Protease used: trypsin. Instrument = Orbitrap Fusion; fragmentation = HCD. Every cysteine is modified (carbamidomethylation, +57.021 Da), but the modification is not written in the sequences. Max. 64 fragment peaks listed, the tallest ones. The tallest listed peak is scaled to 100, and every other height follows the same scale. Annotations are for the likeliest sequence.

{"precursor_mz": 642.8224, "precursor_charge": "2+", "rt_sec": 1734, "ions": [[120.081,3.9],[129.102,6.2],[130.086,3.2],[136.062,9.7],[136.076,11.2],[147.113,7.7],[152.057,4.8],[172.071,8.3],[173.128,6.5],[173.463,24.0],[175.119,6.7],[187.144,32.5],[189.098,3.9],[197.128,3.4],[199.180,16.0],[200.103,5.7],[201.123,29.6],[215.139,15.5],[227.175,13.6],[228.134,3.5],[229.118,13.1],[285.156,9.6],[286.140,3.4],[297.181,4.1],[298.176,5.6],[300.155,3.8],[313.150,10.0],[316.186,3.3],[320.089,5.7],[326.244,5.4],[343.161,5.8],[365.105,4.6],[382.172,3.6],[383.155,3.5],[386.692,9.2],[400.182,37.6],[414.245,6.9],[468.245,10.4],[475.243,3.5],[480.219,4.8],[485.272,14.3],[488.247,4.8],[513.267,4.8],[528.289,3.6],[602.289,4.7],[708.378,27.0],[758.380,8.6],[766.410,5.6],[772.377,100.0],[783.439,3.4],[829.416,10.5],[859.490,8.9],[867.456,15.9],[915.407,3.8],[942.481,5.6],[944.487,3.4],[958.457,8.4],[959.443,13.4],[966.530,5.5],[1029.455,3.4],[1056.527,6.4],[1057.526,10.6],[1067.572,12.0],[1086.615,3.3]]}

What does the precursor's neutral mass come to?
In daltons, 1283.630, from (m/z − 1.00728) × 2.

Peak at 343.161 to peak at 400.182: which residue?
A difference of 57.021 is observed; it matches glycine (G), residue mass 57.021.

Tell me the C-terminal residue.
Arginine (R).

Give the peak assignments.
175.119 [y1]; 201.123 [a2]; 229.118 [b2]; 285.156 [ING internal]; 343.161 [b3]; 382.172 [b4-H2O]; 383.155 [b4-NH3]; 386.692 [y7²⁺]; 400.182 [b4]; 414.245 [y4]; 485.272 [a5]; 513.267 [b5]; 528.289 [y5]; 708.378 [y7-CH4SO]; 772.377 [y7]; 942.481 [y9]; 1056.527 [y10]

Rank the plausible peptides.
DINGLPM[+15.9949]NPAAR
Confidence in the match: near certain

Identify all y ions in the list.
y1, y4, y5, y7, y9 and y10.

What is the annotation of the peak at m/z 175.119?
Assignment for m/z 175.119: y1, i.e. the last residue (R), charge 1+.